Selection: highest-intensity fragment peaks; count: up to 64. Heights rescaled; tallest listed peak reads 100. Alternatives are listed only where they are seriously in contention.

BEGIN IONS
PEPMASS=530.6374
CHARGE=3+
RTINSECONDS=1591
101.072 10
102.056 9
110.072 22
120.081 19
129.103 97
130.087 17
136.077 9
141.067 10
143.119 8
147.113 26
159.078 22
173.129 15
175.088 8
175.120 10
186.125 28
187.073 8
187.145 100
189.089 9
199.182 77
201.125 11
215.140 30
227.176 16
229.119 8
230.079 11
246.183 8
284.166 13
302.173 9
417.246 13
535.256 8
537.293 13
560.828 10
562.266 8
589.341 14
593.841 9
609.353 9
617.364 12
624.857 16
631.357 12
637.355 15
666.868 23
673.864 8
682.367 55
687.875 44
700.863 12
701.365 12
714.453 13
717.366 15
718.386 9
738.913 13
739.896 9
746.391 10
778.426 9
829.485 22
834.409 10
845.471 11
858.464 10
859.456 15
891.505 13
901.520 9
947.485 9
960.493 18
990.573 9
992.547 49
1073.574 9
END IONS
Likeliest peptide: LIDAGKYDAIINGVK
How sure: 99%
Also possible: none close
Chemical formula: C72H120N18O22
Monoisotopic mass: 1588.8825 Da
Explained intensity: 41%
Species: Acididesulfobacillus acetoxydans
Ions assigned:
  147.113 y(1)
  246.183 y(2)
  417.246 y(4)
  714.453 y(7)
  829.485 y(8)
  992.547 y(9)
  560.828 y(10)(2+)
  589.341 y(11)(2+)
  624.857 y(12)(2+)
  682.367 y(13)(2+)
  738.913 y(14)(2+)
  227.176 b(2)
  947.485 b(9)
  129.103 y(1)-H2O
  130.087 y(1)-NH3
  673.864 y(13)-NH3(2+)
  199.182 a(2)
  136.077 imm. Y

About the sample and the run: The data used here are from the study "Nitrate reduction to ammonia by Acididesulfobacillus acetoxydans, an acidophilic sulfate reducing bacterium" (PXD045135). Taxon: Acididesulfobacillus acetoxydans. Experimental condition: strain: DSM 29876; material: cells; medium: anoxic basal medium with glycerol and yeast extract; time: mid-exponential phase; treatment: nitrate as electron acceptor (20 mM nitrate). Peptides were produced with trypsin as the protease. Instrument used: Orbitrap Exploris 480. Fragmentation used: HCD.